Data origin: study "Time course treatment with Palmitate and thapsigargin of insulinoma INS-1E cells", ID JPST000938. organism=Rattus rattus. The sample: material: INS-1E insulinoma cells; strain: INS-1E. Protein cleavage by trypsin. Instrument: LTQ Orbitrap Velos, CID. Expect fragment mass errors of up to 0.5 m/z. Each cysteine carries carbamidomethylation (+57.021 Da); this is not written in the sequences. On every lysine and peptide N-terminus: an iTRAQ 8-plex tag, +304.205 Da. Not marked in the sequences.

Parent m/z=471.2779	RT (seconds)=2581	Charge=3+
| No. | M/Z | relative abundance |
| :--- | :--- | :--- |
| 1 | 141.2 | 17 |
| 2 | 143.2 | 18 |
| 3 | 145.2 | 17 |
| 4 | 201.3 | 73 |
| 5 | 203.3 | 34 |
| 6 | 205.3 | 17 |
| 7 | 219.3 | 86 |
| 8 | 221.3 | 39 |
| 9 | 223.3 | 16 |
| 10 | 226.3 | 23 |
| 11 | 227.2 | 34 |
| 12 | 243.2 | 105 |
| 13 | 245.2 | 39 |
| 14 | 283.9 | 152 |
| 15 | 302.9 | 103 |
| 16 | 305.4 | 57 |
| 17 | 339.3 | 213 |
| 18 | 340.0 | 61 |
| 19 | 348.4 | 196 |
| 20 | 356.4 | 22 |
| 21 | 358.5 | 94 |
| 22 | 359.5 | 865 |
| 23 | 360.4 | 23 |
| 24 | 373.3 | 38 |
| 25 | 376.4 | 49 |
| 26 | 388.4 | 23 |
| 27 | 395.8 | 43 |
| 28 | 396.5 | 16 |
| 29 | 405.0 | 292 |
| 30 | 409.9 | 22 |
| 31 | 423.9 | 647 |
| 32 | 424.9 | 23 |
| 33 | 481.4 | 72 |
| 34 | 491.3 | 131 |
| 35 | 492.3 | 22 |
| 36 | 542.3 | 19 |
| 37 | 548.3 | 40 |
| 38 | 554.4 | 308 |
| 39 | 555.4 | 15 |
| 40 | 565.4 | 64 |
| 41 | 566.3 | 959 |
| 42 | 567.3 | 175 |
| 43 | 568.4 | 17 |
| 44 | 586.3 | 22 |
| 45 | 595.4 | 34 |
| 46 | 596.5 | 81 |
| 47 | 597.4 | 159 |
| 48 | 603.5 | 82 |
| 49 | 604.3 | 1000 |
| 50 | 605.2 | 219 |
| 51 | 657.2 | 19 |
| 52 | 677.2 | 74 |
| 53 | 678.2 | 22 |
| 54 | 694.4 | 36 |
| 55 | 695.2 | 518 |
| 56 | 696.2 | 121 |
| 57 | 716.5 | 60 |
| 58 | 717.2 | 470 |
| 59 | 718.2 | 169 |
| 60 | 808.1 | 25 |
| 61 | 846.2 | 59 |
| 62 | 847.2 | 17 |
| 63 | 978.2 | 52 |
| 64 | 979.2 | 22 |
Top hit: ADILEDK
Reliability: strong, 90%
Alternative assignments: ADLLEDK - very weak, 10%
Mods: only the fixed ones | Chemical formula: C48[13C]14H106N14[15N]2O20 | Calculated monoisotopic mass: 1410.8180 Da | Bond coverage: 6 of 6 | Order taken from the database: none
Peak identities (first sequence):
y1++ 226.3
y2++ 283.9
b3++ 302.9
b4++ 359.5
b1 376.4
y4++ 405.0
b5++ 423.9
b6++ 481.4
b2 491.3
b2 iso1 492.3
y2-H2O 548.3
y2 566.3
y2 iso1 567.3
b3-H2O 586.3
b3 604.3
b3 iso1 605.2
y3-H2O 677.2
y3-H2O iso1 678.2
y3 695.2
y3 iso1 696.2
b4 717.2
b4 iso1 718.2